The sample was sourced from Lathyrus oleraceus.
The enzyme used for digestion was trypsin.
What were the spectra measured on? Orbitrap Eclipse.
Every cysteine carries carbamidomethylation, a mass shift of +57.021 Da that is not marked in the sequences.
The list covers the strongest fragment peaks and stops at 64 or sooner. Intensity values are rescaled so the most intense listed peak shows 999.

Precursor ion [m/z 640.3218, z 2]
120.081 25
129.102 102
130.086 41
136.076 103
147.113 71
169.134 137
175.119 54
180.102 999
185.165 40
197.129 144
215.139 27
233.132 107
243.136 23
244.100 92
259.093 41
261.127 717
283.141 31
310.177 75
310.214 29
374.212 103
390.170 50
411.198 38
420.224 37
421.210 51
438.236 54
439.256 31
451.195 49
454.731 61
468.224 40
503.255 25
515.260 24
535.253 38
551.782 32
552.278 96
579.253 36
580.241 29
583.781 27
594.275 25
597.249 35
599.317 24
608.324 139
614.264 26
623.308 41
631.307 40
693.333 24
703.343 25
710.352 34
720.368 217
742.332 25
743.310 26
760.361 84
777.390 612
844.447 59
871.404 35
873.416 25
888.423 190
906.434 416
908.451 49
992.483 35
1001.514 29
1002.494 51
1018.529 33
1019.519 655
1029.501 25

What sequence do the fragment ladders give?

The precursor, m/z 640.3218 with charge state 2+, has neutral mass 1278.629 Da.

The y ladder begins at 19.018 (water plus a proton) and is read from the C-terminus:
y1 147.113: +128.095 = K
y2 310.177: +163.064 = Y
y3 438.236: +128.059 = Q
y4 552.278: +114.042 = N
y6 720.368: +168.090 = possibly A + P (order not shown)
y7 777.390: +57.022 = G
y8 906.434: +129.044 = perhaps E
y9 1019.519: +113.085 = L/I
Step from the final y ion to the whole peptide (MH+): 260.12 = possibly L/I + M(+15.99), or P + Y (order not shown)

Beginning at a proton (1.007), read the b ions from the N-terminus:
b2 261.127: +260.120 = possibly L/I + M(+15.99), or P + Y (order not shown)
b3 374.212: +113.085 = L/I
b4 503.255: +129.043 = perhaps E

Combined: <260.120>L<129.043>G<168.090>NQYK. These steps give only the mass of each gap. Read L as L or I.

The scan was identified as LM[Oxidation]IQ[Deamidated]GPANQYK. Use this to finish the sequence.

Gap 260.120 -> LM[Oxidation] (260.119)
Gap 129.043 -> Q[Deamidated] (129.043)
Gap 168.090 -> PA (168.090)
Total: 1278.628 Da calculated, 1278.629 Da from the precursor.

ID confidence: 0.99
Fragment assignments:
- 129.102: y1-H2O
- 130.086: y1-NH3
- 136.076: immonium Y
- 147.113: y1
- 197.129: b2-CH4SO
- 215.139: IQ[Deamidated]-CO internal
- 233.132: a2
- 243.136: IQ[Deamidated] internal
- 261.127: b2
- 283.141: PAN internal
- 310.177: y2
- 310.214: b3-CH4SO
- 374.212: b3
- 390.170: M[Oxidation]IQ[Deamidated] internal
- 411.198: PANQ internal
- 420.224: y3-H2O
- 421.210: y3-NH3
- 438.236: y3
- 439.256: b4-CH4SO
- 503.255: b4
- 535.253: y4-NH3
- 551.782: y10-CH4SO^2+
- 552.278: y4
- 583.781: y10^2+
- 608.324: p-CH4SO^2+
- 703.343: y6-NH3
- 710.352: b7-H2O
- 720.368: y6
- 760.361: y7-NH3
- 777.390: y7
- 906.434: y8
- 1002.494: y9-NH3
- 1019.519: y9